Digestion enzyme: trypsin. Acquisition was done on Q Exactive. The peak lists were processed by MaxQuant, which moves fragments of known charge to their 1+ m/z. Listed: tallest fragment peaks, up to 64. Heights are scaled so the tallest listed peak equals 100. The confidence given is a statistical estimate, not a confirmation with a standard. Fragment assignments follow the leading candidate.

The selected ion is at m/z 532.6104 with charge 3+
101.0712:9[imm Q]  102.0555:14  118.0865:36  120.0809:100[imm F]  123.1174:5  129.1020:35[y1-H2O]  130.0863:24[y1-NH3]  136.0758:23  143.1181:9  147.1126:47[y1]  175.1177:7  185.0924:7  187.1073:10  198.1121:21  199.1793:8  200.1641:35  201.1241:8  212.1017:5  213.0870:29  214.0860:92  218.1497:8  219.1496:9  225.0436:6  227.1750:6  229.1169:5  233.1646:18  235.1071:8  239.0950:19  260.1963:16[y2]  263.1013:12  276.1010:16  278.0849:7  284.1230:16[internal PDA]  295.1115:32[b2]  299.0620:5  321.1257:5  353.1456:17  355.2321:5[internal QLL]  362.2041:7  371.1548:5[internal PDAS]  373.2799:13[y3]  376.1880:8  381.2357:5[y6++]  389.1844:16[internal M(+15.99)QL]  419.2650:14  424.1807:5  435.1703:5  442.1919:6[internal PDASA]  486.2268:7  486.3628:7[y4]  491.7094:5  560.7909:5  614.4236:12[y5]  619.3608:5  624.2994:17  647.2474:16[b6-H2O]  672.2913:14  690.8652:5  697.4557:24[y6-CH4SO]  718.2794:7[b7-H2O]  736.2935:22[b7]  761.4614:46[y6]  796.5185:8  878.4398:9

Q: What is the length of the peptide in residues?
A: A total of 14 residues.

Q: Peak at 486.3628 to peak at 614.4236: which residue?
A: For a gap of 128.0608, the match is glutamine (Q), with residue mass 128.0586.

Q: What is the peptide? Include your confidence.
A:
- FM(+15.99)PDASAVM(+15.99)QLLLK (very strong, 99%)

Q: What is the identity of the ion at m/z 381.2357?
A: At m/z 381.2357: y6++, corresponding to the last 6 residues (MQLLLK), charge 2+.